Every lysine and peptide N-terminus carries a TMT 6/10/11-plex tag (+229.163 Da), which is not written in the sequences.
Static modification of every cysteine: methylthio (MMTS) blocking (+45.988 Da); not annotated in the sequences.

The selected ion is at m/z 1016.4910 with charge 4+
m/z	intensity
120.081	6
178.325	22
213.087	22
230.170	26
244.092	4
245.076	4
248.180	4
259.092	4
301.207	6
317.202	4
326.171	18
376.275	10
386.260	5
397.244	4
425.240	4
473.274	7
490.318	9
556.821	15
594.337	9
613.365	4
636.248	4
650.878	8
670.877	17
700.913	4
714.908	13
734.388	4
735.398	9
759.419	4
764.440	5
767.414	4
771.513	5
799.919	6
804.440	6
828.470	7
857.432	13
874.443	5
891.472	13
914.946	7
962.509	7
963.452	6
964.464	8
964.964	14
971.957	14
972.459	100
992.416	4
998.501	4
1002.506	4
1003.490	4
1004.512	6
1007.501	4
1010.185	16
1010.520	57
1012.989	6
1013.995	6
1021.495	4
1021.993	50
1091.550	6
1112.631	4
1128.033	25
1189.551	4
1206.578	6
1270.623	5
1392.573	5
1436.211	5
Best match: AP(+15.99)KPEDIDEEDDDVPDLVENFDEASKNEAN
Posterior probability: 0.70
Fragment ions:
y5 804.440
y6 891.472
y7 962.509
y8 1091.550
y9 1206.578
b1 301.207
b3 771.513
b3^2+ 386.260
b6 1112.631
b6^2+ 556.821
b7^2+ 613.365
b8^2+ 670.877
b9^2+ 735.398
b10^2+ 799.919
b11^2+ 857.432
b12^2+ 914.946
b13^2+ 972.459
b14^2+ 1021.993
b16^2+ 1128.033
y6-NH3 874.443
y9-NH3 1189.551
b13-H2O^2+ 963.452
b14-H2O^2+ 1012.989
int(PD) 213.087
int(EN) 244.092
int(ED) 245.076
int(EE) 259.092
int(PDL) 326.171
int(VPDL) 425.240
imm. F 120.081
intact tag 230.170

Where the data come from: The sample analysed here came from Mus musculus. Conditions of this sample: strain: C57BL/6J; material: quadriceps muscle; extract: TiO2 phosphopeptide enrichment (acetyl-lysine flow-through); sex: female; mixed groups: young, aged, aged + Corylin, pooled reference. Cleaved with trypsin. Run on Orbitrap Fusion Lumos.